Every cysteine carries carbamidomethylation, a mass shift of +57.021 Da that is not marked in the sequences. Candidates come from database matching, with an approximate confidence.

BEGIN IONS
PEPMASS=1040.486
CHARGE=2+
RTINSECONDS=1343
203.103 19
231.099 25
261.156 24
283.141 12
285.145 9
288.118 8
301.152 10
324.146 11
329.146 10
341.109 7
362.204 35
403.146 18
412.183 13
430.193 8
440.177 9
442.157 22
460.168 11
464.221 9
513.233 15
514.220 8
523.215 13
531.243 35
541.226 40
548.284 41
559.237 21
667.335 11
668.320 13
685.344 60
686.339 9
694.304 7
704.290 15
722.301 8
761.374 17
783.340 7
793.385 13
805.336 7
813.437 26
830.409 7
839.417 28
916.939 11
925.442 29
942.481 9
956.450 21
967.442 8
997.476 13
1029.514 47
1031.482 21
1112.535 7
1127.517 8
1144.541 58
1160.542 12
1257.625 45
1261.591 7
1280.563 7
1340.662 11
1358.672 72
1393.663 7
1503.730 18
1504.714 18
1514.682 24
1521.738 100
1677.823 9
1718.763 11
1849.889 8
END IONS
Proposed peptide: TEGDGVYTLN[Deamidated]SEKHWTNK
Conf.: 0.99
Could also be: none
Chemical formula: C90H134N24O33
Theoretical neutral mass: 2078.9545 Da
Bond coverage: 16 of 17
Fragment matches: a2 (203.103), b2 (231.099), y2 (261.156), b3 (288.118), HW internal (324.146), GDGV internal (329.146), y3 (362.204), b4 (403.146), b5-H2O (442.157), b5 (460.168), a6 (531.243), b6-H2O (541.226), y4 (548.284), b6 (559.237), y5-H2O (667.335), y5-NH3 (668.320), y5 (685.344), a7 (694.304), b7-H2O (704.290), b7 (722.301), y12^2 (761.374), b8-H2O (805.336), y6 (813.437), y14-H2O^2 (830.409), y14^2 (839.417), y16^2 (925.442), y7 (942.481), b17^2 (967.442), y8 (1029.514), precursor-H2O^2 (1031.482), y9-NH3 (1127.517), y9 (1144.541), y10 (1257.625), y11-H2O (1340.662), y11 (1358.672), y12-H2O (1503.730), y12-NH3 (1504.714), b14-H2O (1514.682), y12 (1521.738), y14 (1677.823), b15 (1718.763), y16 (1849.889)

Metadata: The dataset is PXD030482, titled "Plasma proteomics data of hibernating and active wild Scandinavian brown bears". The specimen is from Ursus arctos arctos. Recorded for this sample: material: blood plasma (EDTA); extract: 50K MWCO filter permeate. Digested with trypsin. Instrument used: Q Exactive HF. Fragmentation used: HCD.